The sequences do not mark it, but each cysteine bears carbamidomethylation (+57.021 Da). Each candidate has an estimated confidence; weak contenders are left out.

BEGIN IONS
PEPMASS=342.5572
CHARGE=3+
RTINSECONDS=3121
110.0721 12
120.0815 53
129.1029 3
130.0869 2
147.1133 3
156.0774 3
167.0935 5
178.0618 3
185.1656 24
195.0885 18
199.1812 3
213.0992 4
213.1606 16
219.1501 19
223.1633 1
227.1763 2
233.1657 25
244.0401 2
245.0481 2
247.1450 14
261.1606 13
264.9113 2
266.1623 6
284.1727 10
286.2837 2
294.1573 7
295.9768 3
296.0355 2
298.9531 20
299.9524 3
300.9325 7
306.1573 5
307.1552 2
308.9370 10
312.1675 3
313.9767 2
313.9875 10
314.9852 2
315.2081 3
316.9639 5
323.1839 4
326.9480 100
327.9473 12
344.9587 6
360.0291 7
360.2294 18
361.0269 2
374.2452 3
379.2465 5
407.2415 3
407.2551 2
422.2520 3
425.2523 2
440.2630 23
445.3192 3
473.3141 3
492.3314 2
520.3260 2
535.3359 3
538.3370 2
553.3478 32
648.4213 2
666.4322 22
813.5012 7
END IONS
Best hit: VIFLLVGHK [0.50]; else IVFLLVGHK [0.40]
Different peptides fit this precursor.
Fragment assignments for the first candidate:
  147.1133 y1
  284.1727 y2
  440.2630 y4
  553.3478 y5
  666.4322 y6
  813.5012 y7
  407.2551 y7(2+)
  213.1606 b2
  360.2294 b3
  473.3141 b4
  129.1029 y1-18
  130.0869 y1-17
  266.1623 y2-18
  323.1839 y3-18
  422.2520 y4-18
  185.1656 a2
  445.3192 a4
  294.1573 VGH internal
  374.2452 IFL internal
  407.2415 LVGH internal
  110.0721 immonium H
  120.0815 immonium F

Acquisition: The origin of the sample is Homo sapiens. The sample: strain: HEK293; material: cells; fraction: 14. Digested with trypsin. The spectra were recorded with HCD fragmentation.